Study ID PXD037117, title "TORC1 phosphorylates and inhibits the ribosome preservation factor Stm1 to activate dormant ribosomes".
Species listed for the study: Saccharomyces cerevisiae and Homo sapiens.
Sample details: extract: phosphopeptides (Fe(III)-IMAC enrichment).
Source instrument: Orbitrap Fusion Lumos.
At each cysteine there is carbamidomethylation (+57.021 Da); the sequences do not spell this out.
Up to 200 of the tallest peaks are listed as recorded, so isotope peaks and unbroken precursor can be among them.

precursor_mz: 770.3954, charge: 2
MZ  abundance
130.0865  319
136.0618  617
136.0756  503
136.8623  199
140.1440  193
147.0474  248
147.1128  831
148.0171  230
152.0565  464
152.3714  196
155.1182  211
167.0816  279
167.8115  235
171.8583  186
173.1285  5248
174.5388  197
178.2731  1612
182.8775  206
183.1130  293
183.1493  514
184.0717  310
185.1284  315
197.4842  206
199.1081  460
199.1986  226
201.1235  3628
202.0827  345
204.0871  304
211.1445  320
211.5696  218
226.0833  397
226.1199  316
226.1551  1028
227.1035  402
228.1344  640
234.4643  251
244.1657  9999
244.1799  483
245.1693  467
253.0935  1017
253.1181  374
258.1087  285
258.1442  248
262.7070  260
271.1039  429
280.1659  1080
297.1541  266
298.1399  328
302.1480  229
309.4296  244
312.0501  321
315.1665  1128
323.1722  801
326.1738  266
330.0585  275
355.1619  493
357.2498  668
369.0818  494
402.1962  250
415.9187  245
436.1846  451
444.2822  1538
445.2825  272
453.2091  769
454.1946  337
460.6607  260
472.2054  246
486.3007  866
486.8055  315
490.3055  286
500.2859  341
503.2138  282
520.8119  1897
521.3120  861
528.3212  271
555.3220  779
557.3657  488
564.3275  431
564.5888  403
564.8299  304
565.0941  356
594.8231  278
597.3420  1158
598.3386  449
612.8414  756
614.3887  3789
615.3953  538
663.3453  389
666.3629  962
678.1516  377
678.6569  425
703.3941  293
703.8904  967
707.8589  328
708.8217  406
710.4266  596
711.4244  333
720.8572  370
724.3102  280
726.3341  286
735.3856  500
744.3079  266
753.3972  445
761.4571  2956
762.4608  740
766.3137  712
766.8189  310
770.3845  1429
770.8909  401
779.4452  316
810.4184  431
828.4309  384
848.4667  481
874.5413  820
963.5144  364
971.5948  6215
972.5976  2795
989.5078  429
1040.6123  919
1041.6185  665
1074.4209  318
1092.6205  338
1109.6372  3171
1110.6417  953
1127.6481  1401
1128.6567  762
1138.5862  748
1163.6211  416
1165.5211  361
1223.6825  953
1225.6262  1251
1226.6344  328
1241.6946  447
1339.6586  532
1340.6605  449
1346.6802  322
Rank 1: SLNSS[Phospho]PLFGLSIPK
Certainty: high
Next best: none close
Mods: phosphorylation on S5
Elemental formula: C67H111N16O23P
Monoisotopic mass: 1538.7746 Da
Explained intensity: 61%
Neutral mass: 1538.776 Da
Order not shown by the fragments: S1-L2
Fragment assignments:
mz,ion
147.1128,y1
244.1657,y2
357.2498,y3
444.2822,y4
557.3657,y5
614.3887,y6
761.4571,y7
874.5413,y8
971.5948,y9
486.3007,y9++
1138.5862,y10
1225.6262,y11
1339.6586,y12
201.1235,b2
315.1665,b3
402.1962,b4
130.0865,y1-NH3
226.1551,y2-H2O
1040.6123,y10-H3PO4
520.8119,y10-H3PO4++
1127.6481,y11-H3PO4
564.3275,y11-H3PO4++
1241.6946,y12-H3PO4
183.1130,b2-H2O
297.1541,b3-H2O
298.1399,b3-NH3
828.4309,b8-H3PO4
1165.5211,b11-H2O
173.1285,a2
770.3845,p++
183.1493,internal PL-CO
184.0717,internal NS-H2O
202.0827,internal NS
211.1445,internal PL
228.1344,internal LN
258.1442,internal GLS
369.0818,internal NSS[Phospho]
528.3212,internal PLFGL
245.1693,y2 isotope
445.2825,y4 isotope
486.8055,y9++ isotope
521.3120,y10-H3PO4++ isotope
564.8299,y11-H3PO4++ isotope
615.3953,y6 isotope
762.4608,y7 isotope
770.8909,p++ isotope
972.5976,y9 isotope
1041.6185,y10-H3PO4 isotope
1128.6567,y11-H3PO4 isotope
1226.6344,y11 isotope
1340.6605,y12 isotope